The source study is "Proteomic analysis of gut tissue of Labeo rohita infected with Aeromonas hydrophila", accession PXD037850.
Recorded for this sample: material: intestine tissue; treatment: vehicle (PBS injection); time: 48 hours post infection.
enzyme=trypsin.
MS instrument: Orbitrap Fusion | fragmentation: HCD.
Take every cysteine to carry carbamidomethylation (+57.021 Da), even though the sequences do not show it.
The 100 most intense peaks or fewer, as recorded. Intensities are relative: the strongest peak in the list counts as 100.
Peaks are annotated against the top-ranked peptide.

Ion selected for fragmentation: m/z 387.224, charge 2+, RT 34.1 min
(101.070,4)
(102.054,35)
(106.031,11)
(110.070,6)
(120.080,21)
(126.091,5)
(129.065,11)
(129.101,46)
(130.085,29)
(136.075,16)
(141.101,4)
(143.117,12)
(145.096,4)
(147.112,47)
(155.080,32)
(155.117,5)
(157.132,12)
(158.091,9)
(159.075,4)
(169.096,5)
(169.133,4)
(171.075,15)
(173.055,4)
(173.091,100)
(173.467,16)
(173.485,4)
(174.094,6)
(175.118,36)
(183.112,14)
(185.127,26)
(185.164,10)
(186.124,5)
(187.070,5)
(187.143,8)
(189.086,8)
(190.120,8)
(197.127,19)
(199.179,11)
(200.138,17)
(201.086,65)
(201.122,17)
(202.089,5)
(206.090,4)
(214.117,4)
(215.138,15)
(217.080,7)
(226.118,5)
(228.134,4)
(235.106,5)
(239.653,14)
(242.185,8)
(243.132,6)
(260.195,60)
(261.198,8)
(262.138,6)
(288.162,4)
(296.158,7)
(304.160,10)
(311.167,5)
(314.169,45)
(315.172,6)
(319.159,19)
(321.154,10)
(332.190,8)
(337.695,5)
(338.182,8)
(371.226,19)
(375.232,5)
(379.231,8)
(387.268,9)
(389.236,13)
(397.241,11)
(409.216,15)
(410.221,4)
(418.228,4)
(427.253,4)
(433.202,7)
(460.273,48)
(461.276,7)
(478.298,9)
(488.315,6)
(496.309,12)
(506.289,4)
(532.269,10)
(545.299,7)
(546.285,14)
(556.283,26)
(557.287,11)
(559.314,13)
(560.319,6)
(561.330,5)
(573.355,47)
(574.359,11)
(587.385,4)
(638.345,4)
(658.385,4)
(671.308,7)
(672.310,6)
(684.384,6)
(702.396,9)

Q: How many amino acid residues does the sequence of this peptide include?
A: A total of 7 residues.

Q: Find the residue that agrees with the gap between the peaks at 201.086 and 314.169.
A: The difference is 113.083, which corresponds to leucine or isoleucine (L/I), residue mass 113.084.

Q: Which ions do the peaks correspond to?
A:
* 173.091 = a(2)
* 201.086 = b(2)
* 260.195 = y(2)
* 460.273 = y(4)
* 573.355 = y(5)
* 147.112 = y(1)
* 129.101 = y(1)-H2O
* 314.169 = b(3)
* 102.054 = E immonium
* 130.085 = y(1)-NH3
* 371.226 = y(3)-H2O
* 389.236 = y(3)
* 574.359 = y(5) 13C
* 702.396 = y(6)
* 242.185 = y(2)-H2O
* 261.198 = y(2) 13C
* 461.276 = y(4) 13C
* 296.158 = b(3)-H2O
* 315.172 = b(3) 13C
* 684.384 = y(6)-H2O
* 174.094 = a(2) 13C
* 202.089 = b(2) 13C
* 427.253 = IAEL internal

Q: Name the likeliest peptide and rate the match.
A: AEIAELK
Reliability: near certain
Alternatives: -

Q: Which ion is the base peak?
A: Peak at m/z 173.091, assigned a(2): the first 2 residues (AE), charge 1+, minus CO.

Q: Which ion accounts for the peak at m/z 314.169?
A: m/z 314.169 = b(3); the first 3 residues (AEI), charge 1+.

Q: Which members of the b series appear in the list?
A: b2 and b3.

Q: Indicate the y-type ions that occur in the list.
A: y1, y2, y3, y4, y5 and y6.